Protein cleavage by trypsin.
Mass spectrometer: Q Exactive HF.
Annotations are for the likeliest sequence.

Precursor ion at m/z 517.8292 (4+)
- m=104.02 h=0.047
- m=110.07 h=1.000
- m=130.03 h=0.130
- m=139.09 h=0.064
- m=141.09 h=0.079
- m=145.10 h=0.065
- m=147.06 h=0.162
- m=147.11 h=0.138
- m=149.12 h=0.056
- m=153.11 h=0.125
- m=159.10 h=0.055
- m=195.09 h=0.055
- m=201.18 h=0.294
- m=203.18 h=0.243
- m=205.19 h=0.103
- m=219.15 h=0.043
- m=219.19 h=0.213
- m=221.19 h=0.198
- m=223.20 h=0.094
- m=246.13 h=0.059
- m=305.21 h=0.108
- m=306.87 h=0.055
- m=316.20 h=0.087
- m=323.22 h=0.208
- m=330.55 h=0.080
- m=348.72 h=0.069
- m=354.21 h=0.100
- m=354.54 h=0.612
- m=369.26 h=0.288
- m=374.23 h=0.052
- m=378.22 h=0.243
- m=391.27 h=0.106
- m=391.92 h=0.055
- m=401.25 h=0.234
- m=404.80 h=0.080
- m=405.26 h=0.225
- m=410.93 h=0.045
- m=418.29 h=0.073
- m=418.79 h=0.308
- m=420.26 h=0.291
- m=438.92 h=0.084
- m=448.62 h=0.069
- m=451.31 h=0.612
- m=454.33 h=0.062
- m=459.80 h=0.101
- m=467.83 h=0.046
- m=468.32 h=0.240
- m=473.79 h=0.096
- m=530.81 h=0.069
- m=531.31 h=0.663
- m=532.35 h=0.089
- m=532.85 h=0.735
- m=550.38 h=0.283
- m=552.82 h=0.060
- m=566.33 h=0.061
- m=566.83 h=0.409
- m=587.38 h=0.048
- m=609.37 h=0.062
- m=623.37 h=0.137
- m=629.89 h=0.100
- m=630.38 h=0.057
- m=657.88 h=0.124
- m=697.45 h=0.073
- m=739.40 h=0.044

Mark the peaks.
110.07  immonium H
305.21  tag ion
369.26  b1(2+)
401.25  b5(3+)
418.79  b2(2+)
420.26  b6(3+)
451.31  y1
468.32  b3(2+)
532.85  b4(2+)
550.38  y2
629.89  b6(2+)
657.88  y9-NH3(2+)
697.45  y3

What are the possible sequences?
[iTRAQ8plex]-K[iTRAQ8plex]VVEHGLFVK[iTRAQ8plex]
ID confidence: almost certain

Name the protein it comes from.
Ubiquitin carboxyl-terminal hydrolase (A0A8C2SIY6), residues 120 to 129 (not unique: other genes encoding it, 2).

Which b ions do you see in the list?
b1, b2, b3, b4, b5 and b6.

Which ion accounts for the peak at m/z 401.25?
m/z 401.25: b5(3+), the first 5 residues (KVVEH), charge 3+.

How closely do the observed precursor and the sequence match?
The calculated value is m/z 517.8316, and the resulting error is -4.6 ppm.